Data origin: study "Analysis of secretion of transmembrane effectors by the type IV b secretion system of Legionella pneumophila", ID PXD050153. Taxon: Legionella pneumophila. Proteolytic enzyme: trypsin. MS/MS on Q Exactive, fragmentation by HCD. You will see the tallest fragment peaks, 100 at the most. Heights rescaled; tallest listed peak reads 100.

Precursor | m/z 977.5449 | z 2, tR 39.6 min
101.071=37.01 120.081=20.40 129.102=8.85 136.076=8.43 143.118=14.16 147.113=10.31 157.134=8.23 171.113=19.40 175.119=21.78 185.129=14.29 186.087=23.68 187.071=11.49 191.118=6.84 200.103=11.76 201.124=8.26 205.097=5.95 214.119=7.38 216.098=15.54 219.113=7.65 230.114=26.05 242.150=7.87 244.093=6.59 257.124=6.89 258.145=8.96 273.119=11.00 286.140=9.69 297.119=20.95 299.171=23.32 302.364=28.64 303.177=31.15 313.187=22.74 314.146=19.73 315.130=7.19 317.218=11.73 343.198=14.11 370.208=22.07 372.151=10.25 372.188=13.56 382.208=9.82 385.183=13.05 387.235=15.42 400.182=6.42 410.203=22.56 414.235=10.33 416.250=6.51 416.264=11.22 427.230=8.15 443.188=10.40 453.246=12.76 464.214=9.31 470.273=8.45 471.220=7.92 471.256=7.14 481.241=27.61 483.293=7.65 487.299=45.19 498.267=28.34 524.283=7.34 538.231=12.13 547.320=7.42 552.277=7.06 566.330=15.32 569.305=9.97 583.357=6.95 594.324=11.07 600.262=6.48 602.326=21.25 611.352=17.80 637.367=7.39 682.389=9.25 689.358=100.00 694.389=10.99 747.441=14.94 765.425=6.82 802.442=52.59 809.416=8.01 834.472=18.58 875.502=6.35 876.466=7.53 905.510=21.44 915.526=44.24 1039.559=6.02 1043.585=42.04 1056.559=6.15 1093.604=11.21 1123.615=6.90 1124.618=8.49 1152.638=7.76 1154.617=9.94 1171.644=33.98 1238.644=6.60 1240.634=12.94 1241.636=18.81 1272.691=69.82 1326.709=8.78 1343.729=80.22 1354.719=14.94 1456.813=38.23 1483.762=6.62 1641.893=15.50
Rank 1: IAQGQLATQQLISDAIQR
Estimated probability: 99%
Theoretical neutral mass: 1953.0643 Da
Neutral mass: 1953.075 Da
Residues whose order the peaks leave open: I1-A2
Interpreted peaks:
- 175.119: y1
- 303.177: y2
- 416.264: y3
- 487.299: y4
- 602.326: y5
- 689.358: y6
- 802.442: y7
- 915.526: y8
- 1043.585: y9
- 1171.644: y10
- 1272.691: y11
- 1343.729: y12
- 1456.813: y13
- 1641.893: y15
- 185.129: b2
- 313.187: b3
- 370.208: b4
- 498.267: b5
- 611.352: b6
- 682.389: b7
- 1039.559: b10
- 1152.638: b11
- 470.273: y4-NH3
- 1154.617: y10-NH3
- 1326.709: y12-NH3
- 876.466: y16-H2O^2
- 481.241: b5-NH3
- 594.324: b6-NH3
- 765.425: b8-H2O
- 157.134: a2
- 583.357: a6
- 186.087: internal-QG
- 187.071: internal-DA
- 200.103: internal-AQ
- 201.124: internal-IS
- 230.114: internal-TQ
- 242.150: internal-QL
- 257.124: internal-QQ
- 299.171: internal-GQL
- 314.146: internal-QGQ
- 385.183: internal-AQGQ
- 414.235: internal-QLAT
- 427.230: internal-QGQL
- 471.256: internal-TQQL
- 483.293: internal-QQLI
- 101.071: imm(Q)